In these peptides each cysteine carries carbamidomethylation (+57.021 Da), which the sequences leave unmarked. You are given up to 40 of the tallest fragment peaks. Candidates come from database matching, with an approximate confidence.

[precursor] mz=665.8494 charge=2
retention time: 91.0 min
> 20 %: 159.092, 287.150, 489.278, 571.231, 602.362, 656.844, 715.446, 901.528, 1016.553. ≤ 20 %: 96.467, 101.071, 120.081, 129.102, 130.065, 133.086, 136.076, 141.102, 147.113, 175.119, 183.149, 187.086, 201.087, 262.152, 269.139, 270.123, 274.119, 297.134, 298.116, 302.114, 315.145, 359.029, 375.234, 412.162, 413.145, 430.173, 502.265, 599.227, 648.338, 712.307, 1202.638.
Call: QWDWLLNLSR
Assignment confidence: 0.99
Other possibilities: nothing close
Modified residues: none
Monoisotopic mass: 1329.6830 Da
Backbone bonds with an ion: 9 of 9
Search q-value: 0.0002
From protein: Vab-10 (WBGene00097822, A0A2A6BT21)
Species: Pristionchus pacificus
Ions assigned: p-18^2 at 656.844; y(5) at 602.362; W immonium at 159.092; y(8) at 1016.553; y(6) at 715.446; y(4) at 489.278; a(2) at 287.150; y(7) at 901.528; b(4)-17 at 599.227; y(2) at 262.152; b(3)-18 at 412.162; b(2)-18 at 297.134; y(1) at 175.119; b(2)-17 at 298.116; int WD at 302.114; y(3) at 375.234; b(2) at 315.145; b(3)-17 at 413.145; a(1) at 101.071; b(5)-17 at 712.307; b(3) at 430.173; int WD-28 at 274.119; y(9) at 1202.638

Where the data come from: Species in the dataset: Caenorhabditis briggsae and Pristionchus pacificus. The study tests whether the nematode GTSF-1 binds the RNA-dependent RNA polymerase RRF-3, rather than PIWI, across nematode species, and maps the binding domain. Immunoprecipitation with mass spectrometry of GTSF-1 from gravid adult lysates of C. briggsae and P. pacificus was compared with rabbit IgG control pull-downs or gtsf-1 deletion animals, with 4 biological replicates. The sample: material: whole animals (gravid adults); genotype: wild type; treatment: IgG control (rabbit IgG); time: adult; extract: immunoprecipitation. The peptides come from proteins digested with trypsin. Which instrument and fragmentation? Q Exactive Plus and HCD.